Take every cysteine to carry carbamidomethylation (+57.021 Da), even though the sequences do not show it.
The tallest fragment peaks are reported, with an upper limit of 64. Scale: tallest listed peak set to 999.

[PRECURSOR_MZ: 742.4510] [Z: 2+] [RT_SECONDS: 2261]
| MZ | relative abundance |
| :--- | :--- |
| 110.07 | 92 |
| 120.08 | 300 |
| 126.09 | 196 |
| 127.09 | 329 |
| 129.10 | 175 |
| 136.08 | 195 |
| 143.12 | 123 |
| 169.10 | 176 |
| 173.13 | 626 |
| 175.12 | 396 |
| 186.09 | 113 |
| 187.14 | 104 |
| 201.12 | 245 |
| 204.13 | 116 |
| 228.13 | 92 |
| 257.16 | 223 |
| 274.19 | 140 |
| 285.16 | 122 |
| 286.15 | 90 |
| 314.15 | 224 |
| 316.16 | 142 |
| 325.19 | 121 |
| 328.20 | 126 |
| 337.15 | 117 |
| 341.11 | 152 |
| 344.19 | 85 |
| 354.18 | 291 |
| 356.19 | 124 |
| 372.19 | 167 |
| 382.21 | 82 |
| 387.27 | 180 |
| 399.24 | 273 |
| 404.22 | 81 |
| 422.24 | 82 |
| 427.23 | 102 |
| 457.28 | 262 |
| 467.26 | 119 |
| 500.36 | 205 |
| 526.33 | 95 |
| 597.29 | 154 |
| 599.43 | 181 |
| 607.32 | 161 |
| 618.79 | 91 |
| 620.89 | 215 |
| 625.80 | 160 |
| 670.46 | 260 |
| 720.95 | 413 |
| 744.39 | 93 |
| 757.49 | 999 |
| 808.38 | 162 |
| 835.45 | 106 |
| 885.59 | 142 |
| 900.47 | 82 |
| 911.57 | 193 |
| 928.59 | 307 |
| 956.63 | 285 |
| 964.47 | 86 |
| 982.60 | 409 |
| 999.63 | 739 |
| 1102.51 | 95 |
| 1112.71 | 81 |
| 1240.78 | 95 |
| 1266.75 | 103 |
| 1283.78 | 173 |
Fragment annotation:
175.12  y1
274.19  y2
387.27  y3
500.36  y4
599.43  y5
670.46  y6
757.49  y7
928.59  y8
999.63  y9
1112.71  y10
1283.78  y13
201.12  b2
372.19  b5
257.16  y2-NH3
911.57  y8-NH3
982.60  y9-NH3
1266.75  y13-NH3
354.18  b5-H2O
467.26  b6-H2O
173.13  a2
344.19  a5
228.13  internal-LGG
285.16  internal-LGGG
Match: SLGGGIAK(+43.01)SAVLLVR
Confidence: probable, 90%
PTMs: carbamylation on K8
Formula: C65H118N20O19
Monoisotopic mass: 1482.8882 Da
Error: -0.5 ppm
Intensity explained: 50%
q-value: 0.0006
Organism: Streptomyces coelicolor
Precursor neutral mass: 1482.887 Da
Residues whose order the peaks leave open: S1-L2

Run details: The sample under study is from Streptomyces coelicolor. The study maps lysine acetylation and succinylation in Streptomyces coelicolor and tests how deleting the sirtuin-type deacylases CobB1 and CobB2 changes them. Wild type was profiled for the acetylome, and wild type, ∆SccobB1 and ∆SccobB2 were quantified in three biological replicates after antibody enrichment of acetylated or succinylated peptides. Mycelium from TSB with 50 mM glucose was lysed in urea buffer with deacetylase inhibitors, TCA-precipitated and trypsin-digested. Acetyl- or succinyl-lysine peptides were enriched with antibody beads and run by nanoLC-MS/MS, data-dependent top 20, on a Q Exactive Orbitrap. The sample: strain: M145; material: mycelium cells; medium: TSB with 50 mM glucose; time: log phase, 2 days. Digestion protease: trypsin. Recorded with HCD fragmentation (instrument: Q Exactive HF-X).